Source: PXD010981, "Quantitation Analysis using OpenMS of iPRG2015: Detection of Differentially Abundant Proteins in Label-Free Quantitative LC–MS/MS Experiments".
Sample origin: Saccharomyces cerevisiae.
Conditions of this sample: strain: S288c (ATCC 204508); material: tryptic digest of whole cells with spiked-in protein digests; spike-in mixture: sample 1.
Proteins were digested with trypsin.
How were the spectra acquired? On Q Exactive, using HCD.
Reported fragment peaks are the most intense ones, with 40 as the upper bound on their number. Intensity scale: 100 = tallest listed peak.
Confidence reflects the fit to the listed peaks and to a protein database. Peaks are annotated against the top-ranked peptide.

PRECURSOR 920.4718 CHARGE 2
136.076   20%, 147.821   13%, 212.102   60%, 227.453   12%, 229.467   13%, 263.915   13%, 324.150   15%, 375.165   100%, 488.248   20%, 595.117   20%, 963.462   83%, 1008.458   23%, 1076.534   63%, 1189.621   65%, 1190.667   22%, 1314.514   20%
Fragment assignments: imm(Y) = 136.076, internal PN = 212.102, internal PNY = 375.165, b4 = 488.248, y9 = 963.462, y10 = 1076.534, y11 = 1189.621
Match: YLPNYIIGDLDSLSEK (prob. 0.90)
Modified residues: none | Chemical formula: C84H130N18O28 | Precursor error: -0.6 ppm | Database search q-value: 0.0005 | Protein: Thiamine pyrophosphokinase (THI80, P35202) | Location: 89-104 | Neutral mass: 1838.929 Da